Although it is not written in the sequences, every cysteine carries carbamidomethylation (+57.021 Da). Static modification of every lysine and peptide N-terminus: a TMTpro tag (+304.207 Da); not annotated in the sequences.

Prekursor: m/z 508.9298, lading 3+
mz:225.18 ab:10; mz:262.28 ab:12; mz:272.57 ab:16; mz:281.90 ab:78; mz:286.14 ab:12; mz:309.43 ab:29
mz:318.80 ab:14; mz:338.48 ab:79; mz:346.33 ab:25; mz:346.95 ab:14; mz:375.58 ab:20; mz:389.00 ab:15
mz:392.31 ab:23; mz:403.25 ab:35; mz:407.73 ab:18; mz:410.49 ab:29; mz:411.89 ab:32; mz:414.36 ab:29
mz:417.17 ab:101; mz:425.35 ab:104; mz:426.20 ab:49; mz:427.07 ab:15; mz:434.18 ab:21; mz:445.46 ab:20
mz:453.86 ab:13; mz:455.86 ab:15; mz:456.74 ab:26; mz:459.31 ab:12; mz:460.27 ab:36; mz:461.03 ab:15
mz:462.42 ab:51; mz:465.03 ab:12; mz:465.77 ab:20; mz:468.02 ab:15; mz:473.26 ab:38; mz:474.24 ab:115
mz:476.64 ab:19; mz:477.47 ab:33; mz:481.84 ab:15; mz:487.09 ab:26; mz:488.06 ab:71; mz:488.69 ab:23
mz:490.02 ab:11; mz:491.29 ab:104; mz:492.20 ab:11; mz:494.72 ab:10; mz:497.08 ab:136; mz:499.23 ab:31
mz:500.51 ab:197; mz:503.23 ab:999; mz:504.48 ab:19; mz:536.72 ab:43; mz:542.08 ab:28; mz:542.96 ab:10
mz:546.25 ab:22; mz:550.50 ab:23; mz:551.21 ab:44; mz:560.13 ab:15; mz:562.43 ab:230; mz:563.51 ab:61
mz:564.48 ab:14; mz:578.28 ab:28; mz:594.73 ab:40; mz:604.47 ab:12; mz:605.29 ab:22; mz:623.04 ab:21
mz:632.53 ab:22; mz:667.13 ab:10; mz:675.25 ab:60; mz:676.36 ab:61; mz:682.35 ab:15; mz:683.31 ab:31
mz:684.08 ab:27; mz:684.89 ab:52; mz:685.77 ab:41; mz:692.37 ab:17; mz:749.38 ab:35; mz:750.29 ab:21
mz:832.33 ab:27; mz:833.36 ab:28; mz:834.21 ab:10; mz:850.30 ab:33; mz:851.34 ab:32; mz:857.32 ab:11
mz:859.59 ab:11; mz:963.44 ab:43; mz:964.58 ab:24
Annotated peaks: 425.35 -> y3 +SYR, 562.43 -> y4 +H, 833.36 -> y7 +GTL, 474.24 -> y9 2+ +GG, 546.25 -> y11 2+ +GS, 434.18 -> b1 +E, 491.29 -> b2 +G, 578.28 -> b3 +S, 749.38 -> b6 +GGG, 850.30 -> b7 +T, 963.44 -> b8 +L, 503.23 -> parent-H2O 3+, 492.20 -> b2 isotope, 563.51 -> y4 isotope, 750.29 -> b6 isotope, 834.21 -> y7 isotope, 964.58 -> b8 isotope
Best hit: EGSGGGTLHSYR
Certainty: 0.99
Competing matches: none close
Modifications: only the fixed ones; Formula: C58[13C]7H102N18[15N]2O22; Calculated monoisotopic mass: 1523.7653 Da; Precursor error: +1.5 ppm; Backbone bonds with an ion: 8 of 11; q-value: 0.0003; Organism: Homo sapiens; Neutral mass: 1523.768 Da; Stretches of unproven order: S10-R12

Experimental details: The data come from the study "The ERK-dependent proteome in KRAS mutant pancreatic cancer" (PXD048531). The sample derives from Homo sapiens. The study maps ERK-dependent protein and phosphosite changes in KRAS mutant pancreatic cancer cell lines treated with the selective ERK1/2 inhibitor SCH772984 or DMSO for 1 and 24 h. Each cell line forms one TMTpro 16-plex set (quadruplicates per condition and time), fractionated by high-pH reversed phase and analysed for global proteome and Fe-NTA/TiO2-enriched phosphoproteome. Cleavage enzyme: trypsin. For these measurements the instrument was Orbitrap Fusion Lumos and fragmentation was done by CID. Fragments were measured at unit resolution, so match them within 0.5 m/z.